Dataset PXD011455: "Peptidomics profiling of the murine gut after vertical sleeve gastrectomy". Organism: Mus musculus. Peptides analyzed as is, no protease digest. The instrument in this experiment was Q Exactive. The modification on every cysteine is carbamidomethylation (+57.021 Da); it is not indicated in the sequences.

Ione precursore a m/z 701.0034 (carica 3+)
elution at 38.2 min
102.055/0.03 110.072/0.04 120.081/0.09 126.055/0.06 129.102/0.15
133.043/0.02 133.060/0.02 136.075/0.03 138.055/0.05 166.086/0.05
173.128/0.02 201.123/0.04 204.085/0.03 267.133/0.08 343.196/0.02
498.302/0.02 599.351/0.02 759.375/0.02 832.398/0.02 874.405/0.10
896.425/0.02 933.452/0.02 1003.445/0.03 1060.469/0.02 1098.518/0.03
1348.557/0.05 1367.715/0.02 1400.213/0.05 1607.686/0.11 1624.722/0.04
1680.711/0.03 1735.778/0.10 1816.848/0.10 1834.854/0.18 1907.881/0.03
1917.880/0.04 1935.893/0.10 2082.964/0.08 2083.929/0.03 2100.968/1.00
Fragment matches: 166.086 (y1 +F) | 267.133 (y2 +T) | 498.302 (b4) | 599.351 (b5 +T) | 759.375 (b6 +C) | 874.405 (b7 +D) | 1003.445 (b8 +E) | 1060.469 (b9 +G) | 1348.557 (b11 +CQ) | 1607.686 (b13 +KM) | 1735.778 (b14 +K) | 1834.854 (b15 +V) | 1935.893 (b16 +T) | 120.081 (b2-NH3^2+) | 1816.848 (b15-H2O) | 1917.880 (b16-H2O) | 2100.968 (parent) | 102.055 (immonium E) | 133.043 (immonium C(cam))
Proposed sequence: VREITCDEGCQKMKVTF
Confidence in the match: high
Modified residues: only the fixed ones
Elemental formula: C87H145N25O29S3
Calculated mass: 2099.9802 Da
Mass error: +3.9 ppm
Intensity explained: 73%
Bond coverage: 11 of 16
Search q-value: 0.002
Measured neutral mass: 2099.988 Da